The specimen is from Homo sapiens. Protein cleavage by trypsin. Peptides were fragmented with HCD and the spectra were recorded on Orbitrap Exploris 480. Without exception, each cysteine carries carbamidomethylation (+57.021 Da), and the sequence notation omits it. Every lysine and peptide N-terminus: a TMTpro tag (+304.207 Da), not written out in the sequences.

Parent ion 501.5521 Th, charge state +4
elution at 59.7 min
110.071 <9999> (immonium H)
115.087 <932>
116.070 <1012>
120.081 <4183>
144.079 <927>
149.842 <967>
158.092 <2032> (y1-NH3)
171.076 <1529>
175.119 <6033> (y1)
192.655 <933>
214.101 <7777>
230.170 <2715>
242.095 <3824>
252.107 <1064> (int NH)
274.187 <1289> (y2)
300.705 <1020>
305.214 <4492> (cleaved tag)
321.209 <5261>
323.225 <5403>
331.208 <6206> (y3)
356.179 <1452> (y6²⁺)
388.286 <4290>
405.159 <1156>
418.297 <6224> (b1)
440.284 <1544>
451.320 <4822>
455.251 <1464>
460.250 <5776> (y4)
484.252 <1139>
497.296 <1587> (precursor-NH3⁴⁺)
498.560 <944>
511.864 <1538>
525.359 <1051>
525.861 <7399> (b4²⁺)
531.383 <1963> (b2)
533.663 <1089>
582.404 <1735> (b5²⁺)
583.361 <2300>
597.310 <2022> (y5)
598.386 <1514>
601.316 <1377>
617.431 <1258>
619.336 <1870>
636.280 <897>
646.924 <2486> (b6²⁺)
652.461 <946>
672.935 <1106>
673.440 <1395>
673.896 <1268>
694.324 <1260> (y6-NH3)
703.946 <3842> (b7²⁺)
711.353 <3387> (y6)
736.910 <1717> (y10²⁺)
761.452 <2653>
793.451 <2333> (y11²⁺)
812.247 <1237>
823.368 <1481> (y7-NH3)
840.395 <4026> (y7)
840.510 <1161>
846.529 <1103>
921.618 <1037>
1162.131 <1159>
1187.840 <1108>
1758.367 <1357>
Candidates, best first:
1. IISKIENHEGVR, probability 99%
Theoretical neutral mass: 2002.1821 Da; From protein: Pyruvate kinase PKM (PKM, P14618); Observed mass: 2002.179 Da; Residues the ladder does not order: S3-K4